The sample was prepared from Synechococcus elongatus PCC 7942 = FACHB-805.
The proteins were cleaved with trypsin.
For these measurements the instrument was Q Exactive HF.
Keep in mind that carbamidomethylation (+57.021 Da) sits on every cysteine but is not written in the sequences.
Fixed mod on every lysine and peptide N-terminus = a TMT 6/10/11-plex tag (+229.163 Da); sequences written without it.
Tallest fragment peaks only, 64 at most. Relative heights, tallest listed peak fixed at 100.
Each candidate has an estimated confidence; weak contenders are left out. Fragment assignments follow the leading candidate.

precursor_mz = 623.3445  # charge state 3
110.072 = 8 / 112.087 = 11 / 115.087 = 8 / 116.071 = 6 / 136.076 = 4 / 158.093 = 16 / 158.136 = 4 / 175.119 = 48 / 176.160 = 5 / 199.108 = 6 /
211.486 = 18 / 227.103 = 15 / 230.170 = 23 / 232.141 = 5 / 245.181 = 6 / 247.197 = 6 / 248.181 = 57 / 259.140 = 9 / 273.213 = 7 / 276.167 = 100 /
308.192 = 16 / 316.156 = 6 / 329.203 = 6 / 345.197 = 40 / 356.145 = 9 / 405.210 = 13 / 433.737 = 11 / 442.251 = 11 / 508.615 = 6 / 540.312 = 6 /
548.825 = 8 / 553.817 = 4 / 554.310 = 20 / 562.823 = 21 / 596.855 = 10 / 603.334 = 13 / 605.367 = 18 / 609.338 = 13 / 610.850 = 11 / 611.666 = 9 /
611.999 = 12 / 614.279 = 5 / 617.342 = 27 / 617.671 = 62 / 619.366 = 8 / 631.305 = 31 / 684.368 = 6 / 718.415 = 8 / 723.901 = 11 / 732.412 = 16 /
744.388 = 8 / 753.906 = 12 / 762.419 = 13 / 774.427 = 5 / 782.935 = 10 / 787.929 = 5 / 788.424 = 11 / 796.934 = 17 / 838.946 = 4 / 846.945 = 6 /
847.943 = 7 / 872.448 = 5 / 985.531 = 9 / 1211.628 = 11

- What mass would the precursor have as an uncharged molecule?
  1867.012 Da, found by subtracting 1.00728 from the m/z and multiplying the difference by 3.

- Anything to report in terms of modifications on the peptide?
  No.

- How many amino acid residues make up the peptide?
  Length: 13 residues.

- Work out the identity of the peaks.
  * 112.09 = R-NH3 immonium
* 158.09 = y1-NH3
* 175.12 = y1
* 199.11 = PE-CO internal
* 227.10 = PE internal
* 230.17 = tag ion
* 259.14 = y2-NH3
* 276.17 = y2
* 316.16 = y5²⁺
* 329.20 = b3²⁺
* 345.20 = b1
* 356.15 = PEE internal
* 405.21 = y3
* 433.74 = b5-NH3²⁺
* 442.25 = b5²⁺
* 508.62 = y12³⁺
* 553.82 = b7-H2O²⁺
* 554.31 = b7-NH3²⁺
* 562.82 = b7²⁺
* 610.85 = b8-NH3²⁺
* 614.28 = y5-NH3
* 617.34 = precursor-H2O³⁺
* 617.67 = precursor-NH3³⁺
* 619.37 = b8²⁺
* 631.31 = y5
* 684.37 = y11²⁺
* 723.90 = b10-NH3²⁺
* 732.41 = b10²⁺
* 744.39 = y6
* 753.91 = y12-NH3²⁺
* 762.42 = y12²⁺
* 787.93 = b11-H2O²⁺
* 788.42 = b11-NH3²⁺
* 796.93 = b11²⁺
* 838.95 = b12-NH3²⁺
* 872.45 = y7
* 985.53 = y8
* 1211.63 = y10

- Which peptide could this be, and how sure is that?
  DRRPEIQIPEETR, probability 99%